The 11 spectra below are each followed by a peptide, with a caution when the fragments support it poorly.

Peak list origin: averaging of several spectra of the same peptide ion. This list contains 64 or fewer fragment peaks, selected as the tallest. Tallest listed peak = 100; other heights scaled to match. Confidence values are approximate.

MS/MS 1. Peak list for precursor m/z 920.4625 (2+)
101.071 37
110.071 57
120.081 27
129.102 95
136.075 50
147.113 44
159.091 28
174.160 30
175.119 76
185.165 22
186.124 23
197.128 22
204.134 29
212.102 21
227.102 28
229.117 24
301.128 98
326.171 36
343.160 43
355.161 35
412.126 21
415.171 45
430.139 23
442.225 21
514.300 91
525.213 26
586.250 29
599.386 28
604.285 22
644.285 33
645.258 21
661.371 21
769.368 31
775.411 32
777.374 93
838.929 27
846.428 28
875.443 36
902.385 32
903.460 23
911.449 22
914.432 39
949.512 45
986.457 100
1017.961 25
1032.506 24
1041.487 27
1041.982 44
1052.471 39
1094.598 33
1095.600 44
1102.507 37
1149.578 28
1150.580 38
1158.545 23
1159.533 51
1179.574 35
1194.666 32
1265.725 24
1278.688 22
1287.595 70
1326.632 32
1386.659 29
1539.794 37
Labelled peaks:
| m/z | ion |
|---|---|
| 110.071 | immonium H |
| 120.081 | immonium F |
| 129.102 | y1-H2O |
| 136.075 | immonium Y |
| 147.113 | y1 |
| 186.124 | y2-H2O |
| 204.134 | y2 |
| 301.128 | b2 |
| 415.171 | b3 |
| 514.300 | y5 |
| 661.371 | y6 |
| 769.368 | b12(2+) |
| 775.411 | y7 |
| 838.929 | y14(2+) |
| 911.449 | precursor-H2O(2+) |
| 1150.580 | y10 |
| 1179.574 | b9 |
| 1278.688 | y11 |
| 1326.632 | b10 |
| 1539.794 | y13 |
Best match: YHNFKDFINFPNVGK
Certainty: high
Also possible: nothing close

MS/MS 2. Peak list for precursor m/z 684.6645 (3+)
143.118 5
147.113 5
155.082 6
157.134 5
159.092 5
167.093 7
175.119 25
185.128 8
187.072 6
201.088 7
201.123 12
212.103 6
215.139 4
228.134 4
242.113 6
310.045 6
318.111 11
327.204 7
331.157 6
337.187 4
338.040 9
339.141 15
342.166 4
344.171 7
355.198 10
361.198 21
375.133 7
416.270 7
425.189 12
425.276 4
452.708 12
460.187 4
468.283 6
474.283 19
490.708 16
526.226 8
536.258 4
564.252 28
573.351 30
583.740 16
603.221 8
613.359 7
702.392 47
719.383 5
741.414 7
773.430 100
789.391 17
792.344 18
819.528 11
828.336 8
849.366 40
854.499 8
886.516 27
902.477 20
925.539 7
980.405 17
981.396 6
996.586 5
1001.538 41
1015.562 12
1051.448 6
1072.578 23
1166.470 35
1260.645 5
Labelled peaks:
| m/z | ion |
|---|---|
| 155.082 | internal PG |
| 157.134 | internal IA-CO |
| 159.092 | immonium W |
| 175.119 | y1 |
| 185.128 | internal IA |
| 187.072 | internal AD |
| 201.088 | internal AE |
| 318.111 | internal MAD |
| 331.157 | b7(2+) |
| 339.141 | b3 |
| 344.171 | y2-NH3 |
| 361.198 | y2 |
| 375.133 | internal GMAD |
| 425.189 | b9(2+) |
| 474.283 | y3 |
| 490.708 | b10(2+) |
| 526.226 | b11(2+) |
| 536.258 | a6 |
| 564.252 | b6 |
| 573.351 | y4 |
| 583.740 | b12(2+) |
| 603.221 | internal PMGMAD |
| 702.392 | y5 |
| 773.430 | y6 |
| 792.344 | b8 |
| 849.366 | b9 |
| 886.516 | y7 |
| 980.405 | b10 |
| 981.396 | b10 M+1 |
| 1001.538 | y8 |
| 1051.448 | b11 |
| 1072.578 | y9 |
| 1166.470 | b12 |
| 1260.645 | y11 |
Best match: SGH(cam)PGAPMGMADIAEVLWR
Certainty: fairly high
Also possible: nothing close

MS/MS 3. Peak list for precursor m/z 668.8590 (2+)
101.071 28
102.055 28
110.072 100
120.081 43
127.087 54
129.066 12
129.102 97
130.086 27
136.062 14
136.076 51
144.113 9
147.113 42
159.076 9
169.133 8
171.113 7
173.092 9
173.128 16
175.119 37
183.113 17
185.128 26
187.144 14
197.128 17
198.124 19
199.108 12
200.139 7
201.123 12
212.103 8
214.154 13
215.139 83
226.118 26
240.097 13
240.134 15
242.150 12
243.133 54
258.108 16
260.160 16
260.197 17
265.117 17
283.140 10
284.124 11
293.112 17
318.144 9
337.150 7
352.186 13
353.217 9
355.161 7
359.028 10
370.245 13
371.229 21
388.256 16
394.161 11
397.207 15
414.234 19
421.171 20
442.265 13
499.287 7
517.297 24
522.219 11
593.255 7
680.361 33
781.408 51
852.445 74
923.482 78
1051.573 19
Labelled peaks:
| m/z | ion |
|---|---|
| 101.071 | immonium Q |
| 102.055 | immonium E |
| 129.102 | y1-H2O |
| 130.086 | y1-NH3 |
| 136.076 | immonium Y |
| 147.113 | y1 |
| 215.139 | a2 |
| 243.133 | b2 |
| 260.197 | y2 |
| 370.245 | y3-H2O |
| 371.229 | y3-NH3 |
| 388.256 | y3 |
| 394.161 | internal TYE |
| 397.207 | b3-NH3 |
| 414.234 | b3 |
| 421.171 | internal YEQ |
| 499.287 | y4-H2O |
| 517.297 | y4 |
| 522.219 | internal TYEQ |
| 680.361 | y5 |
| 781.408 | y6 |
| 852.445 | y7 |
| 923.482 | y8 |
Best match: LEK(carb)AATYEQIK
Certainty: fairly high
Also possible: (carb)-LEKAATYEQIK [very low]

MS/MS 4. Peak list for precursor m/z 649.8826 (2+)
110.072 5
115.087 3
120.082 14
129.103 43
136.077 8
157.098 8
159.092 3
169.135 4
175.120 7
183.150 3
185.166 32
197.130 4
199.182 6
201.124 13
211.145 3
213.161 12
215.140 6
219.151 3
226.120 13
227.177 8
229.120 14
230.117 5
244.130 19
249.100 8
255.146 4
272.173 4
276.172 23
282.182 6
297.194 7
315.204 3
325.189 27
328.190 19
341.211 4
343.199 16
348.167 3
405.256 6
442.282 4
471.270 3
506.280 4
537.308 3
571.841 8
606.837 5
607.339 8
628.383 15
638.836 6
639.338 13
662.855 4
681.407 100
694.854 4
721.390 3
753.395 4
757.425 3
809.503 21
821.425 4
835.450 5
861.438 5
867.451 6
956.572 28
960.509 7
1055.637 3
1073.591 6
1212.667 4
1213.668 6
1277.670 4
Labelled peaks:
| m/z | ion |
|---|---|
| 120.082 | immonium F |
| 129.103 | a1 |
| 157.098 | b1 |
| 175.120 | y1 |
| 183.150 | internal PI-CO |
| 211.145 | internal PI |
| 226.120 | b2-H2O |
| 244.130 | b2 |
| 255.146 | y2-NH3 |
| 272.173 | y2 |
| 276.172 | internal FK |
| 282.182 | internal PIA |
| 315.204 | a3 |
| 325.189 | b3-H2O |
| 341.211 | y6(2+) |
| 343.199 | b3 |
| 405.256 | y7(2+) |
| 471.270 | y4 |
| 571.841 | y10(2+) |
| 681.407 | y6 |
| 809.503 | y7 |
| 956.572 | y8 |
| 1055.637 | y9 |
Best match: (carb)-LSVFKPIAQPR
Certainty: high
Also possible: nothing close

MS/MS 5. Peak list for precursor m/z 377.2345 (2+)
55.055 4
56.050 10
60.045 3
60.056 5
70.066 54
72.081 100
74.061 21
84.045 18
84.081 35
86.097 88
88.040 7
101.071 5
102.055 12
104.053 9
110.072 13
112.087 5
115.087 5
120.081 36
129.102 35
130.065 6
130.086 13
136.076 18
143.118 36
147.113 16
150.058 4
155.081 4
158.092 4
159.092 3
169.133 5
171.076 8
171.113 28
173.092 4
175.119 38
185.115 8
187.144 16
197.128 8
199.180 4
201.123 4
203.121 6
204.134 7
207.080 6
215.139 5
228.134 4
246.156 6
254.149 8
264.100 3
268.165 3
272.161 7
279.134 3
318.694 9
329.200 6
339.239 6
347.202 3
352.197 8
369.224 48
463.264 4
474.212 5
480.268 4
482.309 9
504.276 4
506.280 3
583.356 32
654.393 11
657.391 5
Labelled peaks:
| m/z | ion |
|---|---|
| 70.066 | immonium P |
| 72.081 | immonium V |
| 74.061 | immonium T |
| 86.097 | immonium L/I |
| 112.087 | immonium R-NH3 |
| 143.118 | a2 |
| 155.081 | internal AT-H2O |
| 158.092 | y1-NH3 |
| 171.113 | b2 |
| 173.092 | internal AT |
| 175.119 | y1 |
| 187.144 | internal TL-CO |
| 197.128 | internal TL-H2O |
| 215.139 | internal TL |
| 254.149 | b3-H2O |
| 272.161 | b3 |
| 318.694 | y6-H2O(2+) |
| 352.197 | y3-NH3 |
| 369.224 | y3 |
| 583.356 | y5 |
| 654.393 | y6 |
Best match: VATLPPR
Certainty: high
Also possible: nothing close

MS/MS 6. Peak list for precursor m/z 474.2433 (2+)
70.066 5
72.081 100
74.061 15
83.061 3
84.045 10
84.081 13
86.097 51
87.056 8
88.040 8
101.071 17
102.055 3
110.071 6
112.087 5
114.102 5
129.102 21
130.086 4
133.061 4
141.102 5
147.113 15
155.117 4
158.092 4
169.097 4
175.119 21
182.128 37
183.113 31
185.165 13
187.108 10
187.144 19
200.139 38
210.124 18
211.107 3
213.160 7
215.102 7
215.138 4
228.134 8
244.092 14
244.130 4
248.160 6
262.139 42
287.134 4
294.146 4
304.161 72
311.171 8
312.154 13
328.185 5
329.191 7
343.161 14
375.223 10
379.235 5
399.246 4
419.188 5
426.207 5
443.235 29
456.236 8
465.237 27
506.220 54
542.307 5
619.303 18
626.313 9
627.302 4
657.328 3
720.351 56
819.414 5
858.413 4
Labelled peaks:
| m/z | ion |
|---|---|
| 72.081 | immonium V |
| 74.061 | immonium T |
| 84.045 | immonium E-H2O |
| 86.097 | immonium L/I |
| 88.040 | immonium D |
| 101.071 | a1 |
| 102.055 | immonium E |
| 112.087 | immonium R-NH3 |
| 158.092 | y1-NH3 |
| 175.119 | y1 |
| 187.144 | internal TI-CO |
| 200.139 | a2 |
| 210.124 | b2-H2O |
| 211.107 | b2-NH3 |
| 215.138 | internal TI |
| 228.134 | b2 |
| 287.134 | y2-NH3 |
| 304.161 | y2 |
| 311.171 | b3-H2O |
| 312.154 | b3-NH3 |
| 419.188 | y3 |
| 465.237 | precursor-H2O(2+) |
| 506.220 | y4 |
| 619.303 | y5 |
| 626.313 | b6-H2O |
| 627.302 | b6-NH3 |
| 720.351 | y6 |
| 819.414 | y7 |
Best match: QVTISDER
Certainty: high
Also possible: nothing close

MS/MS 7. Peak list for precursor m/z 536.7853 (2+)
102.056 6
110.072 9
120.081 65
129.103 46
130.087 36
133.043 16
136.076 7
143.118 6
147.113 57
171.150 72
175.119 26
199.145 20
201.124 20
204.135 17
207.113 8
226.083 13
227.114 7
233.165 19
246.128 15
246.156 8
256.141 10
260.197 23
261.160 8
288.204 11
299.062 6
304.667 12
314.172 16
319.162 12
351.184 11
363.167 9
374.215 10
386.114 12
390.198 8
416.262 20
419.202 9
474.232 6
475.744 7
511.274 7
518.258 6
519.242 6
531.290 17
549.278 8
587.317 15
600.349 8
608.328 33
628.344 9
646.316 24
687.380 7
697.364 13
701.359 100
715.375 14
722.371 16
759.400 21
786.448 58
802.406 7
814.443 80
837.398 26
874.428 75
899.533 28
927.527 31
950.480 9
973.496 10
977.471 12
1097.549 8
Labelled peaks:
| m/z | ion |
|---|---|
| 171.150 | a2 |
| 175.119 | y1 |
| 199.145 | b2 |
| 246.156 | y2 |
| 314.172 | b3 |
| 416.262 | y4 |
| 531.290 | y5 |
| 646.316 | y6 |
| 759.400 | y7 |
| 874.428 | y8 |
| 973.496 | y9 |
Best match: VVDIDDAVAR
Certainty: high
Also possible: nothing close

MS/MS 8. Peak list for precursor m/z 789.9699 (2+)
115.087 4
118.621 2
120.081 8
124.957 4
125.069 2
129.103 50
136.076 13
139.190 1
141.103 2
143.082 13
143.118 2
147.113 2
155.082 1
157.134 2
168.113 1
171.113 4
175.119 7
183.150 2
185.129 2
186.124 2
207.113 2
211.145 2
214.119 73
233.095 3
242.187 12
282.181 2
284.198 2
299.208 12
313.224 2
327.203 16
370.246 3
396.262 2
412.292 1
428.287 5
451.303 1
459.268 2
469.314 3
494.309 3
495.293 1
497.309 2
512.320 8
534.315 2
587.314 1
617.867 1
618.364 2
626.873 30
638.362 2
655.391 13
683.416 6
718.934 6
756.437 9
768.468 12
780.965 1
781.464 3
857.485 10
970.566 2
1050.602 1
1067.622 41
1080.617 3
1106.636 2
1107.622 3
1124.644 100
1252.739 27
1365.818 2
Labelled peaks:
| m/z | ion |
|---|---|
| 115.087 | a1 |
| 143.082 | b1 |
| 143.118 | internal GI-CO |
| 155.082 | internal GP |
| 157.134 | internal AI-CO |
| 171.113 | internal GI |
| 175.119 | y1 |
| 183.150 | internal PL-CO |
| 185.129 | internal AI |
| 186.124 | a2 |
| 211.145 | internal PL |
| 214.119 | b2 |
| 242.187 | internal IK |
| 299.208 | a3 |
| 313.224 | internal AIK |
| 327.203 | b3 |
| 370.246 | internal AIKG |
| 396.262 | internal IKGP |
| 459.268 | y5 |
| 494.309 | b5-H2O |
| 495.293 | b5-NH3 |
| 512.320 | b5 |
| 534.315 | y11(2+) |
| 617.867 | b13(2+) |
| 618.364 | y13-NH3(2+) |
| 626.873 | y13(2+) |
| 638.362 | y7-NH3 |
| 655.391 | y7 |
| 683.416 | y14(2+) |
| 718.934 | y15(2+) |
| 756.437 | y8 |
| 780.965 | precursor-H2O(2+) |
| 781.464 | precursor-NH3(2+) |
| 857.485 | y9 |
| 970.566 | y10 |
| 1050.602 | y11-NH3 |
| 1067.622 | y11 |
| 1106.636 | y12-H2O |
| 1107.622 | y12-NH3 |
| 1124.644 | y12 |
| 1252.739 | y13 |
| 1365.818 | y14 |
Best match: (carb)-VAIKGPLTTPVGGGIR
Certainty: high
Also possible: nothing close

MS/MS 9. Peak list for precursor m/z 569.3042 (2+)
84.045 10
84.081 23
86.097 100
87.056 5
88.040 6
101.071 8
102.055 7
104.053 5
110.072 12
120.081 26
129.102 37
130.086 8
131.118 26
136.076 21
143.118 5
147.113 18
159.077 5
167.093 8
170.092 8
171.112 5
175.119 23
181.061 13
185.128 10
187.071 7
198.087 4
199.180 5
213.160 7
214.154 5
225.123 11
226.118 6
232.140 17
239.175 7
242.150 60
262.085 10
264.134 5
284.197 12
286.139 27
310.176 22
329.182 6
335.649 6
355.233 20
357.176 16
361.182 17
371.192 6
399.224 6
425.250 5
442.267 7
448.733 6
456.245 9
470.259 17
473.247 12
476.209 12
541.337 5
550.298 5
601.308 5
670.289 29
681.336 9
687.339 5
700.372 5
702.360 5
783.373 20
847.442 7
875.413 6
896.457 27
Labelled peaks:
| m/z | ion |
|---|---|
| 84.045 | immonium E-H2O |
| 86.097 | immonium L/I |
| 88.040 | immonium D |
| 101.071 | immonium Q |
| 102.055 | immonium E |
| 110.072 | immonium H |
| 159.077 | internal EG-CO |
| 175.119 | y1 |
| 187.071 | internal EG |
| 214.154 | a2 |
| 225.123 | b2-NH3 |
| 232.140 | y2 |
| 242.150 | b2 |
| 335.649 | y5(2+) |
| 355.233 | b3 |
| 361.182 | y3 |
| 448.733 | y7(2+) |
| 473.247 | b8-H2O(2+) |
| 476.209 | y4 |
| 670.289 | y5 |
| 783.373 | y6 |
| 896.457 | y7 |
Best match: LQLLH(cam)DEGR
Certainty: high
Also possible: nothing close

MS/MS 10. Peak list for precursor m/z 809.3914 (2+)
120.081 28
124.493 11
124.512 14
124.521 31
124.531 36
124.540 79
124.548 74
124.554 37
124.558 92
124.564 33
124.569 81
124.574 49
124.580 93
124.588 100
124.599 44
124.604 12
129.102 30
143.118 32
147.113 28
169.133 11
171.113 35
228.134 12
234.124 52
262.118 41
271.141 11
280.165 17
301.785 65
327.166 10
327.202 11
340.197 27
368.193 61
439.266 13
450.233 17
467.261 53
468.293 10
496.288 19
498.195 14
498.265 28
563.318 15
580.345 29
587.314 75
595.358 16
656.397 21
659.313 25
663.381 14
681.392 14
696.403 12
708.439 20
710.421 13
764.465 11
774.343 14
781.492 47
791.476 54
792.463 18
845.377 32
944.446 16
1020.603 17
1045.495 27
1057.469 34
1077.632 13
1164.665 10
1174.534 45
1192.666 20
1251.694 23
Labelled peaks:
| m/z | ion |
|---|---|
| 143.118 | a2 |
| 171.113 | b2 |
| 327.166 | b4-H2O |
| 659.313 | y5 |
| 774.343 | y6 |
| 845.377 | y7 |
| 944.446 | y8 |
| 1045.495 | y9 |
| 1174.534 | y10 |
Best match: AVSSVETVADSYYAR
Certainty: fairly high
Also possible: nothing close

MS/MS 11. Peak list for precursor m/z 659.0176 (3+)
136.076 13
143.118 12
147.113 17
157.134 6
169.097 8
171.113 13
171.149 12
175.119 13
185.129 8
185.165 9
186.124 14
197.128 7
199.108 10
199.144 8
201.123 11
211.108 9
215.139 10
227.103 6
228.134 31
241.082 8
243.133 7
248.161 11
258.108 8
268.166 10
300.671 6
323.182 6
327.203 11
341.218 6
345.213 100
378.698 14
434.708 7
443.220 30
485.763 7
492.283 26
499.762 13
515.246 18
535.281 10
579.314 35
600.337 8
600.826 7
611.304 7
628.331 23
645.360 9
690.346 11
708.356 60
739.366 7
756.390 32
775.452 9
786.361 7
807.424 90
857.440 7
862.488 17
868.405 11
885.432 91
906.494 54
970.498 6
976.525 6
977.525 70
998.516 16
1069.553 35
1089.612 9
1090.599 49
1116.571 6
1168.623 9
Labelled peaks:
| m/z | ion |
|---|---|
| 143.118 | internal AV-CO |
| 147.113 | y1 |
| 157.134 | internal LA-CO |
| 171.113 | internal AV |
| 171.149 | internal VV-CO |
| 185.129 | internal LA |
| 199.108 | internal PT |
| 199.144 | internal VV |
| 215.139 | internal EL-CO |
| 243.133 | internal EL |
| 248.161 | y2 |
| 258.108 | internal QE |
| 268.166 | b2-NH3 |
| 327.203 | y3-H2O |
| 345.213 | y3 |
| 378.698 | b6(2+) |
| 434.708 | b7-NH3(2+) |
| 443.220 | b7(2+) |
| 492.283 | y4 |
| 499.762 | b8(2+) |
| 515.246 | b4 |
| 535.281 | b9(2+) |
| 579.314 | y5 |
| 600.337 | a5 |
| 611.304 | b5-NH3 |
| 628.331 | b5 |
| 690.346 | y6-H2O |
| 708.356 | y6 |
| 739.366 | b6-NH3 |
| 756.390 | b6 |
| 807.424 | y7 |
| 857.440 | a7 |
| 868.405 | b7-NH3 |
| 885.432 | b7 |
| 906.494 | y8 |
| 977.525 | y9 |
| 998.516 | b8 |
| 1069.553 | b9 |
| 1168.623 | b10 |
Best match: VK(cam)DDLQELAVVESFPTK
Certainty: low
Also possible: VKDD(cam)LQELAVVESFPTK [very low]; VKD(cam)DLQELAVVESFPTK [very low]; (cam)-VKDDLQELAVVESFPTK [very low]

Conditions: The sample under study is from Escherichia coli. Fragmentation by HCD.